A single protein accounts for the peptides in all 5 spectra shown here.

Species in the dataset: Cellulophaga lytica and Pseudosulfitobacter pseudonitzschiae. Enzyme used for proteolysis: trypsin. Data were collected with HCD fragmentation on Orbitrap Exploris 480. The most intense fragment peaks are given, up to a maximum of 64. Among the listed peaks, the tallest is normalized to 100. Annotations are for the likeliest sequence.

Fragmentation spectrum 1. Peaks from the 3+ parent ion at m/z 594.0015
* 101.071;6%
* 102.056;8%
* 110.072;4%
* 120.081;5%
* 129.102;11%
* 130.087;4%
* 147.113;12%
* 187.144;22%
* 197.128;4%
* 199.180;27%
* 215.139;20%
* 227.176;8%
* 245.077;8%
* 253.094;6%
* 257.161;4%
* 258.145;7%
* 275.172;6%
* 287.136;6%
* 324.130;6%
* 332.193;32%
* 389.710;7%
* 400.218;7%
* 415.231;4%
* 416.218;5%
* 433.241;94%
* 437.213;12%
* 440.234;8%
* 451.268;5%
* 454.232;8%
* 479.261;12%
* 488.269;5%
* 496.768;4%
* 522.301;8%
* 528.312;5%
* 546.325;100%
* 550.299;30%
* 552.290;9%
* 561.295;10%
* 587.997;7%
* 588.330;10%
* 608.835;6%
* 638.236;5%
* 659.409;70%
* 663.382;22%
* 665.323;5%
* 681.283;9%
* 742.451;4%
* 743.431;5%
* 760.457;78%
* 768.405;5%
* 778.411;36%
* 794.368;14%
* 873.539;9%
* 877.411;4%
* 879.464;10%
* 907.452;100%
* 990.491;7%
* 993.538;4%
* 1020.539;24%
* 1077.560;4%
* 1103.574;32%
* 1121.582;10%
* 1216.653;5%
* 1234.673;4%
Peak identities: 147.113 -> y1, 275.172 -> y2, 332.193 -> y3, 433.241 -> y4, 546.325 -> y5, 659.409 -> y6, 760.457 -> y7, 873.539 -> y8, 227.176 -> b2, 479.261 -> b4, 550.299 -> b5, 663.382 -> b6, 778.411 -> b7, 389.710 -> b7 2+, 907.452 -> b8, 454.232 -> b8 2+, 1020.539 -> b9, 1121.582 -> b10, 561.295 -> b10 2+, 1234.673 -> b11, 129.102 -> y1-H2O, 130.087 -> y1-NH3, 257.161 -> y2-H2O, 258.145 -> y2-NH3, 415.231 -> y4-H2O, 416.218 -> y4-NH3, 528.312 -> y5-H2O, 742.451 -> y7-H2O, 743.431 -> y7-NH3, 768.405 -> y14-H2O 2+, 1103.574 -> b10-H2O, 552.290 -> b10-H2O 2+, 1216.653 -> b11-H2O, 608.835 -> b11-H2O 2+, 199.180 -> a2, 451.268 -> a4, 522.301 -> a5, 587.997 -> precursor-H2O 3+, 588.330 -> precursor-NH3 3+, 187.144 -> internal LT-CO, 197.128 -> internal LT-H2O, 215.139 -> internal LT, 245.077 -> internal DE, 253.094 -> internal DH, 287.136 -> internal TGQ, 324.130 -> internal DHA, 400.218 -> internal ITGQ, 437.213 -> internal IDHA, 101.071 -> imm. Q, 102.056 -> imm. E, 110.072 -> imm. H
Likeliest peptide: LIDHAIDELTLITGQK
Estimated confidence: 99%

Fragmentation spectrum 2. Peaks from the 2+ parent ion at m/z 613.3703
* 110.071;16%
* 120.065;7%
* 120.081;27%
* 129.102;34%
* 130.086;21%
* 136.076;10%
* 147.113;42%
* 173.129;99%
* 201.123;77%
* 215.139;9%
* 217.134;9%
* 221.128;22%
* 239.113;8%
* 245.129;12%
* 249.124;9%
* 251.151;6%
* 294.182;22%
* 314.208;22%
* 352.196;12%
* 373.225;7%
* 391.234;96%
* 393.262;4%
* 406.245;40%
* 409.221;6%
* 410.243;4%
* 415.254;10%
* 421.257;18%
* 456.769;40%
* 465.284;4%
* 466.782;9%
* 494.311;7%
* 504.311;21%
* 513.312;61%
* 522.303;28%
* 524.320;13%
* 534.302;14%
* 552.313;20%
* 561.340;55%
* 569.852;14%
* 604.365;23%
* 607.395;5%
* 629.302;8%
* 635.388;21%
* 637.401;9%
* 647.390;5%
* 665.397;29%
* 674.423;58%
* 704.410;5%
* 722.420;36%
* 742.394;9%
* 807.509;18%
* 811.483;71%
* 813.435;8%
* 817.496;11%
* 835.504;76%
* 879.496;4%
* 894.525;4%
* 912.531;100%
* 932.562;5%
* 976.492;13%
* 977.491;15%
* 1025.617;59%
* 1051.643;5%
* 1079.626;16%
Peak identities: 147.113 -> y1, 294.182 -> y2, 391.234 -> y3, 561.340 -> y5, 674.423 -> y6, 811.483 -> y7, 406.245 -> y7 2+, 912.531 -> y8, 456.769 -> y8 2+, 1025.617 -> y9, 513.312 -> y9 2+, 569.852 -> y10 2+, 201.123 -> b2, 314.208 -> b3, 415.254 -> b4, 552.313 -> b5, 665.397 -> b6, 722.420 -> b7, 835.504 -> b8, 932.562 -> b9, 466.782 -> b9 2+, 1079.626 -> b10, 129.102 -> y1-H2O, 130.086 -> y1-NH3, 373.225 -> y3-H2O, 894.525 -> y8-H2O, 534.302 -> b5-H2O, 647.390 -> b6-H2O, 704.410 -> b7-H2O, 817.496 -> b8-H2O, 173.129 -> a2, 524.320 -> a5, 637.401 -> a6, 807.509 -> a8, 604.365 -> precursor-H2O 2+, 215.139 -> internal LT, 217.134 -> internal PF-CO, 239.113 -> internal TH, 245.129 -> internal PF, 251.151 -> internal HL, 352.196 -> internal LTH, 409.221 -> internal THLG, 421.257 -> internal HLGL, 465.284 -> internal LLTH, 110.071 -> imm. H, 120.081 -> imm. F
Likeliest peptide: SLLTHLGLPFK
Estimated confidence: 99%

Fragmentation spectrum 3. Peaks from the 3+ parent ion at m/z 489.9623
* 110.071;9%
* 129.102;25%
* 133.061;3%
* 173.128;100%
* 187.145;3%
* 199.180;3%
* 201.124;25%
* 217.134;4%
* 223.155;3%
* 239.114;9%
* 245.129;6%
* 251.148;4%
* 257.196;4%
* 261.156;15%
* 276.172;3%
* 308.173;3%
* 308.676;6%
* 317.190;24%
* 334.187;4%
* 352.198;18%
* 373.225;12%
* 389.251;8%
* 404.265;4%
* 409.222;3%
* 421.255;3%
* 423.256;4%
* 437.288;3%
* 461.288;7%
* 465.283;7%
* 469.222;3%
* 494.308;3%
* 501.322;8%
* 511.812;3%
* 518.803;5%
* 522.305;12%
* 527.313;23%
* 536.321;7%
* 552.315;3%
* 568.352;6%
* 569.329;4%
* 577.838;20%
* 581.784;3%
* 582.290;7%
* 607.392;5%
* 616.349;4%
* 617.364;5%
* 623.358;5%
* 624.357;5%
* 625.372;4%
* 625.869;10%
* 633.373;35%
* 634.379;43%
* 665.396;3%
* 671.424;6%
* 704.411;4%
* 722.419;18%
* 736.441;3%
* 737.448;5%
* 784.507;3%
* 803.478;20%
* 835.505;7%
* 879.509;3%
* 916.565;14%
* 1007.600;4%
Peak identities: 133.061 -> y1, 261.156 -> y2, 389.251 -> y3, 536.321 -> y4, 633.373 -> y5, 317.190 -> y5 2+, 803.478 -> y7, 916.565 -> y8, 527.313 -> y9 2+, 577.838 -> y10 2+, 634.379 -> y11 2+, 423.256 -> y11 3+, 201.124 -> b2, 552.315 -> b5, 665.396 -> b6, 722.419 -> b7, 835.505 -> b8, 616.349 -> y5-NH3, 308.676 -> y5-NH3 2+, 518.803 -> y9-NH3 2+, 569.329 -> y10-NH3 2+, 625.372 -> y11-H2O 2+, 625.869 -> y11-NH3 2+, 704.411 -> b7-H2O, 173.128 -> a2, 217.134 -> internal PF-CO, 239.114 -> internal TH, 245.129 -> internal PF, 257.196 -> internal KK, 276.172 -> internal FK, 308.173 -> internal HLG, 334.187 -> internal LTH-H2O, 352.198 -> internal LTH, 373.225 -> internal PFK, 404.265 -> internal FKK, 409.222 -> internal THLG, 421.255 -> internal HLGL, 465.283 -> internal LLTH, 501.322 -> internal PFKK, 110.071 -> imm. H
Likeliest peptide: SLLTHLGLPFKKN
Estimated confidence: 99%

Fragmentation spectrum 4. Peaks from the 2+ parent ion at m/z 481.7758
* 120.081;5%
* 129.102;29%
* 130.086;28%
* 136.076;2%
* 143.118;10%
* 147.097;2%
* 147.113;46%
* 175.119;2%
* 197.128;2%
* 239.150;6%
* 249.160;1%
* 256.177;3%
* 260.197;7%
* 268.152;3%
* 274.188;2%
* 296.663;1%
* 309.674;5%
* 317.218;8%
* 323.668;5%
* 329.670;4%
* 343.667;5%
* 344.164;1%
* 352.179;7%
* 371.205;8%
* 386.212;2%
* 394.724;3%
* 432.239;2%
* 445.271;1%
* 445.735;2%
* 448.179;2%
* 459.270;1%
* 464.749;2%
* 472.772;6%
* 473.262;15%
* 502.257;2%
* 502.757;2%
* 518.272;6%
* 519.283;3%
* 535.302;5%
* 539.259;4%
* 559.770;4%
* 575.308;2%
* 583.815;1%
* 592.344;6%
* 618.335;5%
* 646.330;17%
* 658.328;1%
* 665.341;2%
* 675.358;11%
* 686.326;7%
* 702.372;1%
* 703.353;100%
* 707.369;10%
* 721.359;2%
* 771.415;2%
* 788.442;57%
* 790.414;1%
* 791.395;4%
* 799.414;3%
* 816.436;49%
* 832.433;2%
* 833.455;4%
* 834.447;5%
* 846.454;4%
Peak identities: 147.113 -> y1, 260.197 -> y2, 317.218 -> y3, 445.271 -> y4, 592.344 -> y5, 707.369 -> y6, 432.239 -> y7 2+, 256.177 -> b2, 371.205 -> b3, 518.272 -> b4, 646.330 -> b5, 323.668 -> b5 2+, 703.353 -> b6, 352.179 -> b6 2+, 816.436 -> b7, 129.102 -> y1-H2O, 130.086 -> y1-NH3, 846.454 -> y7-NH3, 239.150 -> b2-NH3, 686.326 -> b6-NH3, 343.667 -> b6-NH3 2+, 799.414 -> b7-NH3, 618.335 -> a5, 675.358 -> a6, 788.442 -> a7, 472.772 -> precursor-H2O 2+, 473.262 -> precursor-NH3 2+, 448.179 -> internal DFQG, 120.081 -> imm. F
Likeliest peptide: VRDFQGIK
Estimated confidence: 99%

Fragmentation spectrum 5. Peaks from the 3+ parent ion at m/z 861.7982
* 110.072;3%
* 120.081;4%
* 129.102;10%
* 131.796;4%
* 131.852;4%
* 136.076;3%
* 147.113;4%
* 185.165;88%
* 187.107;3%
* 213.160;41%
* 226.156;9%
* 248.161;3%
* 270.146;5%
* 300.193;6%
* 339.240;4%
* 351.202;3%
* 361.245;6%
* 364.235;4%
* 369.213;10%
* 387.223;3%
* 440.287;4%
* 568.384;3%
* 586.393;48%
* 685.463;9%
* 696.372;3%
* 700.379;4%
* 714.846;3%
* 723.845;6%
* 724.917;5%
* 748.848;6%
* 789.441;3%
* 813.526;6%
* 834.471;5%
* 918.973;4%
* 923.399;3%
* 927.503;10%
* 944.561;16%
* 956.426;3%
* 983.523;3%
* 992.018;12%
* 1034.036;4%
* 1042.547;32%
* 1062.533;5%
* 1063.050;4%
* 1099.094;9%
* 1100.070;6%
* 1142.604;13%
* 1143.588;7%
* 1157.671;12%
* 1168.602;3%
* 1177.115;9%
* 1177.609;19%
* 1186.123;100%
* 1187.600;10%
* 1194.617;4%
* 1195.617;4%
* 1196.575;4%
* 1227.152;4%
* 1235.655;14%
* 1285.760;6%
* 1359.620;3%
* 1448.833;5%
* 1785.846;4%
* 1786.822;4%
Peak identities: 147.113 -> y1, 248.161 -> y2, 361.245 -> y3, 586.393 -> y5, 685.463 -> y6, 813.526 -> y7, 944.561 -> y8, 1157.671 -> y10, 1285.760 -> y11, 1448.833 -> y12, 724.917 -> y12 2+, 789.441 -> y13 2+, 927.503 -> y15 2+, 992.018 -> y16 2+, 1042.547 -> y17 2+, 1099.094 -> y18 2+, 1142.604 -> y19 2+, 1186.123 -> y20 2+, 1235.655 -> y21 2+, 213.160 -> b2, 300.193 -> b3, 387.223 -> b4, 1168.602 -> b20 2+, 129.102 -> y1-H2O, 568.384 -> y5-H2O, 918.973 -> y15-NH3 2+, 983.523 -> y16-NH3 2+, 1034.036 -> y17-NH3 2+, 1177.115 -> y20-H2O 2+, 1177.609 -> y20-NH3 2+, 1227.152 -> y21-NH3 2+, 369.213 -> b4-H2O, 185.165 -> a2, 187.107 -> internal VS, 226.156 -> internal PK, 339.240 -> internal PKL, 440.287 -> internal PKLT, 120.081 -> imm. F, 136.076 -> imm. Y
Likeliest peptide: IVSSLTEEFEYKNVMQVPKLTK
Estimated confidence: 99%

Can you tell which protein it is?
Large ribosomal subunit protein uL5 (rplE, F0RF04, Cellulophaga lytica).

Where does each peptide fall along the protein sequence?
IVSSLTEEFEYKNVMQVPKLTK (15-36), LIDHAIDELTLITGQK (52-67), VRDFQGIK (114-121), SLLTHLGLPFK (171-181), SLLTHLGLPFKKN (171-183).

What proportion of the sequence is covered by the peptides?
The sequence coverage is 59 of 183 residues, equal to 32%.